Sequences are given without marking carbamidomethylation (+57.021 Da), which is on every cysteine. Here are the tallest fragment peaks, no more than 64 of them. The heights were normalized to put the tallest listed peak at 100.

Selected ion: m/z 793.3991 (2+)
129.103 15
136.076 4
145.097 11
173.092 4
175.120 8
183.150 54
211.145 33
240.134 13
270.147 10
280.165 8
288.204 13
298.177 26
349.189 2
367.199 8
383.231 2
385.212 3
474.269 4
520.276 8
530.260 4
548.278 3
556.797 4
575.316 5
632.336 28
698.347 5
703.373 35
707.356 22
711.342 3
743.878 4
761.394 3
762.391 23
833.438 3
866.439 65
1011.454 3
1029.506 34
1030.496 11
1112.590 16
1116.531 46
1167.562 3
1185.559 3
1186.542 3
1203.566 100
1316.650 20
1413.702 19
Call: TAPLSSYYAGTGELR
Est. probability: 0.99
Other possibilities: none close
Molecular formula: C70H108N18O24 | Calculated mass: 1584.7784 Da | Matched intensity: 82% | Bond coverage: 12 of 14 | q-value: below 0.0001 | Protein's organism: Brucella abortus | Order taken from the database: T1-A2, G12-E13
Ions assigned:
136.08,imm. Y
145.10,a2
173.09,b2
175.12,y1
183.15,internal PL-CO
211.15,internal PL
270.15,b3
280.17,internal PLS-H2O
288.20,y2
298.18,internal PLS
383.23,b4
385.21,internal PLSS
474.27,y4
575.32,y5
632.34,y6
698.35,y13-H2O 2+
703.37,y7
707.36,y13 2+
866.44,y8
1029.51,y9
1116.53,y10
1185.56,y11-H2O
1186.54,y11-NH3
1203.57,y11
1316.65,y12
1413.70,y13

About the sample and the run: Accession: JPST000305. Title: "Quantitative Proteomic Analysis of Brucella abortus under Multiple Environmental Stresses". The sample was prepared from Brucella abortus. Recorded for this sample: strain: 104-M; material: cells. Digested with trypsin. The peptides were measured on Q Exactive.